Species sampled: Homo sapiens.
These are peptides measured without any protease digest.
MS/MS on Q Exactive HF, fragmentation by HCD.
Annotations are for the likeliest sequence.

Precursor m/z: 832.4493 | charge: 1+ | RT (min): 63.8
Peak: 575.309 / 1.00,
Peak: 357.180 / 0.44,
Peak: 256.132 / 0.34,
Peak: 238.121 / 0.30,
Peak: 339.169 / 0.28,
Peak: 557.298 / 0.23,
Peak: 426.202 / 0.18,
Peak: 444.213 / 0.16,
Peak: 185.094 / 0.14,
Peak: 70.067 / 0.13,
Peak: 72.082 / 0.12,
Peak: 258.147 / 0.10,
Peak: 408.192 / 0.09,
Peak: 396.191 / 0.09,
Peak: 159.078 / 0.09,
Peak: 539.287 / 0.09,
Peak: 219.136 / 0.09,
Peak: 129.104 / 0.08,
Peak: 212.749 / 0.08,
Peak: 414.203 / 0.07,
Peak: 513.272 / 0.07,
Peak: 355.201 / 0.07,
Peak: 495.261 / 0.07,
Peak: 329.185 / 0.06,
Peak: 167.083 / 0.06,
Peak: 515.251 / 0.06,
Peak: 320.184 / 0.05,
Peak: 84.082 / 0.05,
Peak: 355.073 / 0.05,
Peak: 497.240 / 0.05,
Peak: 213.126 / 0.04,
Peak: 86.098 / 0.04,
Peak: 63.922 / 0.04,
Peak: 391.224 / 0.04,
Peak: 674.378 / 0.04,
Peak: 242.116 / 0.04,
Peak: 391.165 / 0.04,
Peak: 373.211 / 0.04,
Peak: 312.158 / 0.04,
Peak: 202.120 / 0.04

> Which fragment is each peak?
219.136 y2; 320.184 y3; 391.224 y4; 575.309 y6; 674.378 y7; 159.078 b2; 258.147 b3; 355.201 b4; 513.272 b6; 373.211 y4-H2O; 557.298 y6-H2O; 495.261 b6-H2O; 167.083 int PS-H2O; 185.094 int PS; 238.121 int PSA-H2O; 256.132 int PSA; 357.180 int PSAT; 444.213 int PSATS; 70.067 immonium P; 72.082 immonium V; 86.098 immonium L/I

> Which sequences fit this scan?
#1 SAVPSATSL | fairly confident
#2 SAVADLGSL | doubtful
Another sequence also explains some of the peaks.

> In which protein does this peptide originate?
Armadillo-like helical domain-containing protein 4 (ARMH4, Q86TY3), residues 78 to 86.